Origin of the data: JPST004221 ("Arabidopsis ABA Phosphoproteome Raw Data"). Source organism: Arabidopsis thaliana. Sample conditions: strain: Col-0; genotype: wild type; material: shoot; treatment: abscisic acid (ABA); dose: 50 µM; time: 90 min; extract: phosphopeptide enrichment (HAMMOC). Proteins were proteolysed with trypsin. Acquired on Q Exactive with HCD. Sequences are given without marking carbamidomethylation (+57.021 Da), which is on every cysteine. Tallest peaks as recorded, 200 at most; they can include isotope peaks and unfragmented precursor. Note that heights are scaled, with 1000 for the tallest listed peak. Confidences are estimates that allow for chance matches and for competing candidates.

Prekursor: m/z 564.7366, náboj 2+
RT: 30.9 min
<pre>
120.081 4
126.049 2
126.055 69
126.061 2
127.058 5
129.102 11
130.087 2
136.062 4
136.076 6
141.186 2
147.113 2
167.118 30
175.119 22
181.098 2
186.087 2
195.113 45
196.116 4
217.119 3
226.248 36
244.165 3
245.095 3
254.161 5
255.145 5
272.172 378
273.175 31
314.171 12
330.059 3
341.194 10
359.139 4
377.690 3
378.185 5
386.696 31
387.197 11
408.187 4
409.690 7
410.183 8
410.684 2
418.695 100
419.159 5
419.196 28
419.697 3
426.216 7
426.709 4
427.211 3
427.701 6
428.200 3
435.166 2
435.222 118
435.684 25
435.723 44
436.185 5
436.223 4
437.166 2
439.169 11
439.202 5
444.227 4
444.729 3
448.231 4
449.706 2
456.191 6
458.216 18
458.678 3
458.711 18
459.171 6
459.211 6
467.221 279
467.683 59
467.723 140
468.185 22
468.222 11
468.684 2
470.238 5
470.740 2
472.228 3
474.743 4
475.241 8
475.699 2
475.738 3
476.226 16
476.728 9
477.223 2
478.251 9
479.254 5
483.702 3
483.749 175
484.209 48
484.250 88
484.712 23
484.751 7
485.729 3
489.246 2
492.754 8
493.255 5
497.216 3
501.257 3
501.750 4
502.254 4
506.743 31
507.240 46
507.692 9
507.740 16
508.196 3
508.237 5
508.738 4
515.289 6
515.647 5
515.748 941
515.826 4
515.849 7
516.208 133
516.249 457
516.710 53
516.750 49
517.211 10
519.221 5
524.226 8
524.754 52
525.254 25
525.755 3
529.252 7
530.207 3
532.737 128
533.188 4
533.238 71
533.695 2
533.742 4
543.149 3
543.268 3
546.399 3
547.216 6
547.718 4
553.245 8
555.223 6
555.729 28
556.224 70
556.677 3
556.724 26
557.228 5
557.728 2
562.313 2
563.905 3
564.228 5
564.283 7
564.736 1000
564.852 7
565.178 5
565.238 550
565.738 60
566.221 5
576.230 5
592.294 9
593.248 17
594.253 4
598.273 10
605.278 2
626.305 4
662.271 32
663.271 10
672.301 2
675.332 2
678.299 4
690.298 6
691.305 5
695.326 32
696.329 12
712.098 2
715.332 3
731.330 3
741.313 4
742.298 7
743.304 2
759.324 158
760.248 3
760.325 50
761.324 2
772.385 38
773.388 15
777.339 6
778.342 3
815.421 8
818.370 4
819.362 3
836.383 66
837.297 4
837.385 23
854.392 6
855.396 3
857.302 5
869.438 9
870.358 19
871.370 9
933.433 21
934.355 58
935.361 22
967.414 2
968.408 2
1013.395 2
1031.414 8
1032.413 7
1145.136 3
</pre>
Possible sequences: {"PPPM(+15.99)NHS(+79.97)PR": 0.99}
Modifications: oxidation on M4 and phosphorylation on S7
Precursor error: +0.3 ppm
Matched intensity: 72%
Cleavages seen: 8 of 8
Termini: one end was not made by the enzyme
Peak assignments: a2 167.12, y1 175.12, b2 195.11, b2 13C 196.12, int PM(+15.99) 245.10, y2-H2O 254.16, y2-NH3 255.15, y2 272.17, y2 13C 273.18, y3-H3PO4 341.19, int PM(+15.99)N 359.14, y7-H3PO4 2+ 418.70, y6 2+ 419.16, y7-H3PO4 2+ 13C 419.20, y7-H3PO4 2+ 13C2 419.70, y7-CH4SO 2+ 435.68, y7-CH4SO 2+ 13C 436.19, y3 439.17, b4 439.20, int PPM(+15.99)N 456.19, y7-H2O 2+ 458.68, y7-NH3 2+ 459.17, y8-H3PO4 2+ 467.22, y7 2+ 467.68, y8-H3PO4 2+ 13C 467.72, y7 2+ 13C 468.19, y8-H3PO4 2+ 13C2 468.22, y7 2+ 13C2 468.68, y4-H3PO4 478.25, y4-H3PO4 13C 479.25, y8-CH4SO 2+ 484.21, y8-CH4SO 2+ 13C 484.71, b5-CH4SO 489.25, y8-NH3 2+ 507.69, y8-NH3 2+ 13C 508.20, parent-H3PO4 2+ 515.75, y8 2+ 516.21, y8 2+ 13C 516.71, y8 2+ 13C2 517.21, parent-CH4SO 2+ 532.74, parent-CH4SO 2+ 13C 533.24, parent-CH4SO 2+ 13C2 533.74, b5 553.25, parent-H2O 2+ 555.73, parent-NH3 2+ 556.22, parent-NH3 2+ 13C 556.72, parent-NH3 2+ 13C2 557.23, parent-NH3 2+ 13C3 557.73, parent 2+ 564.74, parent 2+ 13C 565.24, parent 2+ 13C2 565.74, y4 576.23, y5-H3PO4 592.29, int PPM(+15.99)NH 593.25, int PPM(+15.99)NH 13C 594.25, b6-CH4SO 626.31, b6 690.30, b6 13C 691.31, b7-H3PO4 759.32, int PPM(+15.99)NHS(+79.97) 760.25, b7-H3PO4 13C 760.33, b7-H3PO4 13C2 761.32, y7-H3PO4 836.38, y6 837.30, y7-H3PO4 13C 837.39, b7 857.30, y7-CH4SO 870.36, y8-H3PO4 933.43, y7 934.36, y7 13C 935.36, y8-CH4SO 967.41, y8-H2O 1013.40, y8 1031.41, y8 13C 1032.41